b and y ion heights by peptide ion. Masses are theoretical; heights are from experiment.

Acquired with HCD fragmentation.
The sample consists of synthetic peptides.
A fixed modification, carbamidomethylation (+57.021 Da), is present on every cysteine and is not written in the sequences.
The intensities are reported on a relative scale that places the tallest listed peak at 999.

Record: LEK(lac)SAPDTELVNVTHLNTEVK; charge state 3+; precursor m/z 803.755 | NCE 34
- 147.113 | 386 y1
- 243.134 | 464 b2
- 246.181 | 371 y2
- 443.250 | 541 b3
- 476.271 | 110 y4
- 522.248 | 71 b9^2
- 590.314 | 292 y5
- 601.319 | 107 b5
- 627.346 | 175 y11^2
- 683.888 | 91 y12^2
- 703.398 | 400 y6
- 840.457 | 379 y7
- 856.447 | 125 y15^2
- 904.973 | 695 y16^2
- 940.492 | 271 y17^2
- 941.505 | 955 y8
- 984.008 | 147 y18^2
- 1040.573 | 221 y9
- 1154.616 | 999 y10
- 1253.685 | 578 y11
- 1366.769 | 273 y12
- 1596.859 | 103 y14
- 1808.939 | 107 y16

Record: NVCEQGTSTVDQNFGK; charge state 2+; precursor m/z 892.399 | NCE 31
- 147.113 | 165 y1
- 204.134 | 668 y2
- 214.119 | 999 b2
- 351.203 | 416 y3
- 374.149 | 886 b3
- 465.246 | 377 y4
- 498.243 | 66 y9^2
- 503.192 | 81 b4
- 577.278 | 75 y11^2
- 593.304 | 672 y5
- 631.250 | 76 b5
- 641.307 | 42 y12^2
- 688.272 | 210 b6
- 708.331 | 527 y6
- 785.844 | 52 y14^2
- 789.320 | 9 b7
- 807.400 | 486 y7
- 835.378 | 80 y15^2
- 908.447 | 318 y8
- 977.399 | 28 b9
- 995.479 | 583 y9
- 1096.527 | 239 y10
- 1153.548 | 704 y11
- 1281.607 | 212 y12
- 1410.650 | 166 y13
- 1570.680 | 235 y14

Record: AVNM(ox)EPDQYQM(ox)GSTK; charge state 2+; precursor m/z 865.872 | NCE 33
- 147.113 | 146 y1
- 171.113 | 155 b2
- 248.160 | 106 y2
- 285.156 | 320 b3
- 335.193 | 39 y3
- 392.214 | 196 y4
- 432.191 | 173 b4
- 539.249 | 208 y5
- 561.234 | 76 b5
- 585.758 | 149 y10^2
- 650.280 | 51 y11^2
- 667.308 | 74 y6
- 830.371 | 231 y7
- 958.430 | 151 y8
- 1073.457 | 91 y9
- 1170.510 | 999 y10
- 1299.552 | 151 y11
- 1446.588 | 38 y12

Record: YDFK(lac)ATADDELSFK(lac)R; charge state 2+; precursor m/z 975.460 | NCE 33
- 175.119 | 576 y1
- 279.098 | 261 b2
- 375.235 | 126 y2
- 426.166 | 99 b3
- 609.336 | 215 y4
- 626.282 | 122 b4
- 722.420 | 168 y5
- 851.462 | 227 y6
- 966.489 | 257 y7
- 1081.516 | 380 y8
- 1152.553 | 517 y9
- 1253.601 | 958 y10
- 1324.638 | 999 y11
- 1524.754 | 185 y12

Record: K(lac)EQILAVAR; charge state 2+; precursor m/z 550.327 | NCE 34
- 175.119 | 487 y1
- 246.156 | 178 y2
- 265.176 | 18 y5^2
- 330.166 | 342 b2
- 345.224 | 133 y3
- 416.262 | 390 y4
- 450.269 | 22 y8^2
- 458.225 | 368 b3
- 529.346 | 617 y5
- 571.309 | 39 b4
- 642.430 | 469 y6
- 770.488 | 999 y7
- 899.531 | 489 y8

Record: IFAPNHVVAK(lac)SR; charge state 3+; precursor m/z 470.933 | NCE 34
- 175.119 | 83 y1
- 261.160 | 186 b2
- 262.151 | 46 y2
- 332.197 | 16 b3
- 340.679 | 9 b6^2
- 434.754 | 283 y7^2
- 439.748 | 23 b8^2
- 462.267 | 75 y3
- 491.775 | 100 y8^2
- 533.304 | 326 y4
- 540.301 | 336 y9^2
- 575.820 | 215 y10^2
- 632.373 | 999 y5
- 649.354 | 34 y11^2
- 680.352 | 9 b6
- 731.441 | 599 y6
- 868.500 | 311 y7
- 878.488 | 5 b8
- 982.543 | 176 y8
- 1079.596 | 102 y9

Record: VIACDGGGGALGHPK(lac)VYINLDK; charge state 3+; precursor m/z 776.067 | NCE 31
- 147.113 | 310 y1
- 213.160 | 999 b2
- 262.140 | 501 y2
- 284.197 | 298 b3
- 383.211 | 34 y6^2
- 444.228 | 83 b4
- 489.267 | 197 y4
- 581.329 | 118 y9^2
- 602.351 | 90 y5
- 631.801 | 35 b14^2
- 678.370 | 37 y11^2
- 730.319 | 5 b8
- 734.912 | 87 y12^2
- 765.414 | 167 y6
- 770.430 | 20 y13^2
- 787.340 | 7 b9
- 798.941 | 27 y14^2
- 827.452 | 51 y15^2
- 855.962 | 49 y16^2
- 864.483 | 92 y7
- 884.473 | 402 y17^2
- 919.467 | 55 b18^2
- 941.987 | 410 y18^2
- 971.461 | 18 b11
- 1022.002 | 21 y19^2
- 1033.030 | 21 b20^2
- 1057.520 | 8 y20^2
- 1064.599 | 12 y8
- 1161.651 | 444 y9
- 1298.710 | 146 y10
- 1355.732 | 85 y11
- 1468.816 | 6 y12
- 1561.779 | 11 b16
- 1882.966 | 14 y18
- 2042.996 | 12 y19

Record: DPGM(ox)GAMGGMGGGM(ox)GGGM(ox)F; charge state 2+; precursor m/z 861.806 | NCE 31
- 166.086 | 13 y1
- 213.087 | 303 b2
- 270.108 | 543 b3
- 313.122 | 999 y2
- 417.144 | 230 b4
- 427.165 | 391 y4
- 474.165 | 234 b5
- 484.186 | 581 y5
- 545.202 | 659 b6
- 676.243 | 461 b7
- 688.243 | 119 y7
- 733.264 | 433 b8
- 790.286 | 286 b9
- 802.286 | 162 y9
- 921.326 | 334 b10
- 933.326 | 156 y10
- 978.348 | 105 b11
- 990.348 | 30 y11
- 1035.369 | 44 b12
- 1047.369 | 138 y12
- 1092.391 | 294 b13
- 1178.410 | 46 y13
- 1239.426 | 121 b14
- 1410.490 | 29 b17

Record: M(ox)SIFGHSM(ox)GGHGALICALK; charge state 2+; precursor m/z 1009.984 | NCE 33
- 147.113 | 497 y1
- 331.234 | 694 y3
- 348.159 | 955 b3
- 651.771 | 999 b13^2

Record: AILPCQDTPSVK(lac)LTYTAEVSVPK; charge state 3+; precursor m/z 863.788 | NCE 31
- 147.113 | 440 y1
- 185.128 | 518 b2
- 244.166 | 999 y2
- 298.213 | 314 b3
- 343.234 | 320 y3
- 395.265 | 48 b4
- 430.266 | 35 y4
- 529.334 | 43 y5
- 604.332 | 76 y11^2
- 658.377 | 127 y6
- 704.390 | 105 y12^2
- 729.414 | 246 y7
- 830.462 | 379 y8
- 845.967 | 160 y15^2
- 993.525 | 77 y9
- 996.482 | 269 b9
- 1031.014 | 81 b18^2
- 1083.514 | 14 b10
- 1094.573 | 262 y10
- 1146.575 | 47 y20^2
- 1173.599 | 31 b21^2
- 1182.582 | 99 b11
- 1207.657 | 83 y11
- 1382.698 | 31 b12
- 1407.773 | 35 y12
- 1690.926 | 52 y15

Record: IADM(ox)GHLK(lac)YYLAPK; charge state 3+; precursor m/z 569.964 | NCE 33
- 147.113 | 179 y1
- 185.128 | 157 b2
- 244.166 | 999 y2
- 300.155 | 20 b3
- 315.203 | 227 y3
- 428.287 | 53 y4
- 477.739 | 15 b8^2
- 559.271 | 14 b9^2
- 591.350 | 48 y5
- 602.840 | 54 y9^2
- 631.351 | 65 y10^2
- 640.803 | 17 b10^2
- 641.271 | 51 b6
- 704.868 | 90 y11^2
- 754.413 | 100 y6
- 762.382 | 224 y12^2
- 797.900 | 297 y13^2
- 954.529 | 94 y7
- 1067.614 | 108 y8
- 1117.535 | 32 b9
- 1204.672 | 22 y9
- 1261.694 | 39 y10
- 1280.598 | 168 b10

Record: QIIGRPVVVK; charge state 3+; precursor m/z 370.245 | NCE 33
- 147.113 | 999 y1
- 242.150 | 35 b2
- 246.181 | 401 y2
- 271.189 | 59 y5^2
- 345.250 | 78 y3
- 377.750 | 560 y7^2
- 434.292 | 240 y8^2
- 481.811 | 43 b9^2
- 541.371 | 117 y5
- 754.493 | 110 y7

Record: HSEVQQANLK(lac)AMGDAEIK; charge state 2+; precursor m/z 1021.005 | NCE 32
- 147.113 | 192 y1
- 225.098 | 316 b2
- 260.197 | 346 y2
- 354.141 | 224 b3
- 389.239 | 108 y3
- 453.209 | 94 b4
- 460.277 | 185 y4
- 504.249 | 16 b9^2
- 575.304 | 14 y5
- 581.268 | 111 b5
- 604.307 | 45 b10^2
- 632.325 | 939 y6
- 639.826 | 15 b11^2
- 666.845 | 60 y12^2
- 705.346 | 29 b12^2
- 709.326 | 183 b6
- 733.856 | 49 b13^2
- 763.365 | 144 y7
- 780.363 | 261 b7
- 791.370 | 121 b14^2
- 826.888 | 999 b15^2
- 891.410 | 154 b16^2
- 894.406 | 61 b8
- 947.952 | 9 b17^2
- 1007.490 | 88 b9
- 1034.519 | 79 y9
- 1147.603 | 36 y10
- 1207.607 | 169 b10
- 1261.646 | 191 y11
- 1278.644 | 39 b11
- 1332.683 | 179 y12
- 1409.684 | 9 b12
- 1581.733 | 133 b14
- 1588.800 | 137 y14
- 1652.770 | 64 b15
- 1687.868 | 54 y15
- 1816.911 | 35 y16

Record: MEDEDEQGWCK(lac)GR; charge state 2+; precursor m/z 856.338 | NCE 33
- 175.119 | 544 y1
- 232.140 | 999 y2
- 261.090 | 874 b2
- 376.117 | 845 b3
- 432.257 | 730 y3
- 505.160 | 159 b4
- 620.187 | 361 b5
- 749.229 | 151 b6
- 835.388 | 959 y6
- 934.309 | 112 b8